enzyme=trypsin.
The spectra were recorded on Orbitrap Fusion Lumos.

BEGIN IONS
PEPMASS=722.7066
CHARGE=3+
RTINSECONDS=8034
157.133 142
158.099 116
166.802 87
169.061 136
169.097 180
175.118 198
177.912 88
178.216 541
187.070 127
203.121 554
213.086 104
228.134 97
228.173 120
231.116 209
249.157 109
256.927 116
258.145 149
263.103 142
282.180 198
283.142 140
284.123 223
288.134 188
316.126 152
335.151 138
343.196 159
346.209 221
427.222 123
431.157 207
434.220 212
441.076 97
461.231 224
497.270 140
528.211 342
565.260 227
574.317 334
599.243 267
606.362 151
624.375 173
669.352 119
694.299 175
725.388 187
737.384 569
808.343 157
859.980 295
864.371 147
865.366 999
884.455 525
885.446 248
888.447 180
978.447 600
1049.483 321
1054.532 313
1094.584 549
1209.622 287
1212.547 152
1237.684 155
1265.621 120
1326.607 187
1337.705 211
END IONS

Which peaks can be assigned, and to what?
169.06 = b2-18, 187.07 = b2, 258.15 = y2-17, 282.18 = int(PAI), 284.12 = int(DPA), 316.13 = b3-18, 343.20 = int(VKD), 346.21 = y3, 431.16 = b4-18, 434.22 = y7-17^2, 461.23 = y4, 528.21 = b5-18, 574.32 = y5, 599.24 = b6-18, 669.35 = y11^2, 737.38 = y6, 884.46 = y7, 1054.53 = b10-18, 1094.58 = y9, 1209.62 = y10, 1265.62 = b12-17, 1337.71 = y11

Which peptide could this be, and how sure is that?
EGFDPAIVKDPLFYLDAQK [very strong]